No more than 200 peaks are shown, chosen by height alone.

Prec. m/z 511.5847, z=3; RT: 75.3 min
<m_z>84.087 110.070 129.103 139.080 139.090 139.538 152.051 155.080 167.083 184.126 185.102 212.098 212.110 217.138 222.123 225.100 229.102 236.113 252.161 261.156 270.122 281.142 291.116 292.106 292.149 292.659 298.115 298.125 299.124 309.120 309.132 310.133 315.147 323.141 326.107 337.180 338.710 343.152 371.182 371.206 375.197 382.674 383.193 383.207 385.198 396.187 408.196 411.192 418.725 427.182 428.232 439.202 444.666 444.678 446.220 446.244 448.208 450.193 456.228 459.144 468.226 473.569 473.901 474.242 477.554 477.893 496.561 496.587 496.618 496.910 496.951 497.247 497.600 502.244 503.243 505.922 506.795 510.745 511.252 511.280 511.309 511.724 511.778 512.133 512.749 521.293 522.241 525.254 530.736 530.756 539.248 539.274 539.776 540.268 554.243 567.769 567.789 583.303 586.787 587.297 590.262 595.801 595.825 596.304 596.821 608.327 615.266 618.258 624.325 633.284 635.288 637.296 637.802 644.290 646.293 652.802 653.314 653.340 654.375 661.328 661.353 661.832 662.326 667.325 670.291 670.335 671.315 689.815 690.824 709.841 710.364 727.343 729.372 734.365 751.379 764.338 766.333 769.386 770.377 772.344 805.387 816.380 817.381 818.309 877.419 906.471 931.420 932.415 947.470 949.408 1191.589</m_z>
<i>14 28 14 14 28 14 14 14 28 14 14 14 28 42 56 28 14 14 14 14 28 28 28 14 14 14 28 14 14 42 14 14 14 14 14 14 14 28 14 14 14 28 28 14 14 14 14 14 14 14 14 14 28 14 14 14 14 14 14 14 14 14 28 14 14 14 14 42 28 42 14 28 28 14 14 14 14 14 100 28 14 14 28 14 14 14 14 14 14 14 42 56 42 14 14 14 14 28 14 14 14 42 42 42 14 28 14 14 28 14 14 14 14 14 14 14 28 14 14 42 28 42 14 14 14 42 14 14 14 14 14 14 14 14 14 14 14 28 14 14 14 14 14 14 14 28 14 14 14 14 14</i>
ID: [Carbamidomethyl]-GPMIGNHVSHANNK
Chance of being right: 65%
Not ruled out: none found
Observed mass: 1531.732 Da
Ions assigned: 539.27: y10++, 539.78: y10++ isotope, 595.80: y11++, 596.30: y11++ isotope, 661.33: y12++, 661.83: y12++ isotope, 670.34: y6, 110.07: Imm-H, 343.15: b3, 382.67: b7++, 583.30: y5, 653.31: y6-NH3, 769.39: y7, 906.47: y8, 129.10: y1-H2O, 212.10: b2, 261.16: y2, 292.15: y5++, 309.13: int(GNH), 315.15: a3, 375.20: y3, 385.20: y7++, 408.20: int(GNHV), 428.23: y4-H2O, 446.24: y4, 456.23: b4, 473.57: y13+++, 502.24: y9-NH3++, 505.92: parent-NH3+++, 530.76: y10-NH3++, 586.79: y11-H2O++, 587.30: y11-NH3++, 652.80: y12-NH3++, 662.33: y12++ 2nd isotope, 709.84: y13++, 751.38: y7-H2O, 764.34: b7, 770.38: y7 isotope, 932.42: b9-H2O

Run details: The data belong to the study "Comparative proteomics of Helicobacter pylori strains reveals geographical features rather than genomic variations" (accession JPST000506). Recorded for this sample: organism: Helicobacter pylori. The protease used was trypsin.